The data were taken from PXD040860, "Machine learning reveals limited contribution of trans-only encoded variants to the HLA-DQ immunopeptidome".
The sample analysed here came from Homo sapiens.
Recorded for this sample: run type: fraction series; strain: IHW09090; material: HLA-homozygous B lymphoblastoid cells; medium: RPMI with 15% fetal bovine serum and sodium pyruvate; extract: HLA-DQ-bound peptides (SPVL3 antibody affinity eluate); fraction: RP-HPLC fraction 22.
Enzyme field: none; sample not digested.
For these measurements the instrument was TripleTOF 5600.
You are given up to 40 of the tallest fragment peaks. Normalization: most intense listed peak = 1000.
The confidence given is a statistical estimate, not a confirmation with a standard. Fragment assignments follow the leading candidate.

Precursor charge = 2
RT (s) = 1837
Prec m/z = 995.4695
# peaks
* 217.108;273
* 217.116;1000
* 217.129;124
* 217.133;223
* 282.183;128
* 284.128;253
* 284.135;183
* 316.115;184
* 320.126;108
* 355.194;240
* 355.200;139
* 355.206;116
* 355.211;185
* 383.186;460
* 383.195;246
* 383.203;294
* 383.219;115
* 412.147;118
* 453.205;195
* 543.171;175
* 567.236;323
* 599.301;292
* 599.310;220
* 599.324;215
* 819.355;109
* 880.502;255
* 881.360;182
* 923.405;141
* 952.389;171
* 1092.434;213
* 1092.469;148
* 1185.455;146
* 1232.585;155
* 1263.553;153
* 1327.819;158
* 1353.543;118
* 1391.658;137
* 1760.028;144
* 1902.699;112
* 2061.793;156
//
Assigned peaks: 217.12 y2 +PT; 599.30 y6; 881.36 b8; 952.39 b9 +A; 1391.66 b14; 355.20 y4-H2O; 1092.43 b11-H2O; 282.18 internal PAI; 316.12 internal DEA; 383.20 internal PEGV
Possible sequences:
#1 DSSYLDEAASAPAIPEGVPT (0.60)